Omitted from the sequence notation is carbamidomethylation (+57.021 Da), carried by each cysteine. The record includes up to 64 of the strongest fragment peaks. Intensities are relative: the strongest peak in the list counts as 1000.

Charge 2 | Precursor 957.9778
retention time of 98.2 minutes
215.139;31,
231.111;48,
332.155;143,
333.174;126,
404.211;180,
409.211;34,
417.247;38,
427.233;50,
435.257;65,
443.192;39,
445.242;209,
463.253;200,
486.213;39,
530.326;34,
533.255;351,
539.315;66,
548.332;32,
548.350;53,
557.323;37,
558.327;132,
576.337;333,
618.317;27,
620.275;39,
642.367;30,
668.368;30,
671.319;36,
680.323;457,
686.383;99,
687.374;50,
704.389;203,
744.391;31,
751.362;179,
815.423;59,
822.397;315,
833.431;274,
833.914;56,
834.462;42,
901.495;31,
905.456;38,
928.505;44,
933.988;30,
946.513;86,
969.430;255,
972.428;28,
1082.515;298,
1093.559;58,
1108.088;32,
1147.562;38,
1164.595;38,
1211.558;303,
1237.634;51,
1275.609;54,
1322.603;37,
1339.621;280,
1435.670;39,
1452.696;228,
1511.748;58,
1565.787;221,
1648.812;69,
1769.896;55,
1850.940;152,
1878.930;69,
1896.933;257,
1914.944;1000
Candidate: FTTLLQELM[+15.9949]AAFEAEGK
Confidence: very strong
Modifications: oxidation on M9 | Elemental formula: C86H135N19O28S | Calculated monoisotopic mass: 1913.9445 Da | Precursor error: -1.8 ppm | Matched intensity: 83% | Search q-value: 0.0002 | Measured neutral mass: 1913.941 Da | Order not fixed by the main ion series: F1-T2, E15-K17
What each peak is:
1914.944,parent
680.323,y6
533.255,y5
576.337,b5
822.397,y8
1211.558,y11
1082.515,y10
1339.621,y12
833.431,b7
969.430,y9
1452.696,y13
1565.787,y14
445.242,b4-H2O
704.389,b6
463.253,b4
404.211,y4
751.362,y7
332.155,b3-H2O
558.327,b5-H2O
333.174,y3
686.383,b6-H2O
946.513,b8
1648.812,y15-H2O
435.257,a4
815.423,b7-H2O
1511.748,b13
1093.559,b9
833.914,y15++
1275.609,y12-CH4SO
687.374,b6-NH3
231.111,b2-H2O
928.505,b8-H2O
1435.670,y13-NH3
1164.595,b10
1147.562,b10-NH3
1322.603,y12-NH3
215.139,int(TL)

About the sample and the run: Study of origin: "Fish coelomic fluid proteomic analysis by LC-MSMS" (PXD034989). The proteins were cleaved with trypsin. Acquisition instrument: timsTOF Pro.